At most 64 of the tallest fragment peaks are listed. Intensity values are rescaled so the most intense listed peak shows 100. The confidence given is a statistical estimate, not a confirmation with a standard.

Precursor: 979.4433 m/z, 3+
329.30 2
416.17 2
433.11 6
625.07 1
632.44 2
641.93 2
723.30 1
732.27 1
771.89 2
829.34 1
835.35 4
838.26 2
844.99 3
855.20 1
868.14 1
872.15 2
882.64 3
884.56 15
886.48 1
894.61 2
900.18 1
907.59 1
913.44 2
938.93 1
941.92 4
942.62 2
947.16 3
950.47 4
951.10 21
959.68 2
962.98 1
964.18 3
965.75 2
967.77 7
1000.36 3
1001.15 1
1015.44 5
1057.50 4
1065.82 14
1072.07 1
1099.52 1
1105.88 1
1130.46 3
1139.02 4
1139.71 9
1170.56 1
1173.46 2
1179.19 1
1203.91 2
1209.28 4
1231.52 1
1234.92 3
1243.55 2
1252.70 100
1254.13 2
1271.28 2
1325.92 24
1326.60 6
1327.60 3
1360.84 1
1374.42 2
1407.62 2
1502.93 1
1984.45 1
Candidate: NGNFPEFTEPDESYHGIVYTESFEK
P(correct): 90%
Precursor mass error: +8.7 ppm; Matched intensity: 67%; Bonds covered: 9 of 24; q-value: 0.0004; Species: Trichococcus patagoniensis; Observed mass: 2935.308 Da; Stretches of unproven order: N1-N3, P10-D11, E12-I17, V18-K25
Fragment assignments: [(433.11, "b4"), (844.99, "y14(2+)"), (884.56, "y22(3+)"), (951.10, "y16(2+)"), (967.77, "b17(2+)"), (1015.44, "y17(2+)"), (1065.82, "y18(2+)"), (1130.46, "y19-H2O(2+)"), (1139.71, "y19(2+)"), (1203.91, "y20(2+)"), (1252.70, "y21(2+)"), (1325.92, "y22(2+)")]

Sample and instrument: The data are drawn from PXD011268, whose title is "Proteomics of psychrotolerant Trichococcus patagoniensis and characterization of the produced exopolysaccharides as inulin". Sample origin: Trichococcus patagoniensis. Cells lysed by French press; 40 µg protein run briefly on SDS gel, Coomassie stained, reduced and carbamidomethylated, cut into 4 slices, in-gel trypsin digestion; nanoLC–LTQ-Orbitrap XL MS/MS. Recorded for this sample: strain: DSM 18806T; material: cells; treatment: growth at 0 °C; extract: French press lysate, in-gel tryptic digest; fraction: gel slice c. Digestion enzyme: trypsin. Dissociation method: CID. Low-resolution MS/MS; allow 0.5 m/z on fragment masses.